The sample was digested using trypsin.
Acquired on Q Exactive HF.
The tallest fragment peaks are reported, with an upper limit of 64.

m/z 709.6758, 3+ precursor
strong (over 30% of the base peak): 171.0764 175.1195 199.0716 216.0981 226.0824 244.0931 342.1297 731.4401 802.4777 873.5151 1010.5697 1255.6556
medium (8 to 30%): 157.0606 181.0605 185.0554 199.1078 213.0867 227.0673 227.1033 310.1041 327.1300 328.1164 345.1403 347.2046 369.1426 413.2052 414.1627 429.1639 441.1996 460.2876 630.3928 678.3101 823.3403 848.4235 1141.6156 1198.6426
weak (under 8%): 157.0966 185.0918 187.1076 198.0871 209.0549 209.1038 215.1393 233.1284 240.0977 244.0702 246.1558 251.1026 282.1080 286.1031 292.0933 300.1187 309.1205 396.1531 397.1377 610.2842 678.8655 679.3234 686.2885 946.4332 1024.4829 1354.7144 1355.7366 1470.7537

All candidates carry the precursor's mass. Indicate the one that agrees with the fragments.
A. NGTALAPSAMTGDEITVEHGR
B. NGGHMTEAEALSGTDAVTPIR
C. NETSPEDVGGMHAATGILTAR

Answer C: NETSPEDVGGMHAATGILTAR. Series b and y, matched ions: 1 for A, 1 for B and 16 for C.

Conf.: 99%
Marked peaks: 157.0966 internal VG, 175.1195 y1, 185.0918 internal SP, 199.1078 internal PE-CO, 209.1038 internal HA, 215.1393 internal LT, 216.0981 a2, 226.0824 b2-H2O, 227.0673 b2-NH3, 227.1033 internal PE, 244.0931 b2, 246.1558 y2, 327.1300 b3-H2O, 328.1164 b3-NH3, 342.1297 internal PED, 345.1403 b3, 347.2046 y3, 414.1627 b4-H2O, 429.1639 internal SPED, 441.1996 internal PEDV, 460.2876 y4, 630.3928 y6, 731.4401 y7, 802.4777 y8, 848.4235 y17^2, 873.5151 y9, 1010.5697 y10, 1141.6156 y11, 1198.6426 y12, 1255.6556 y13, 1354.7144 y14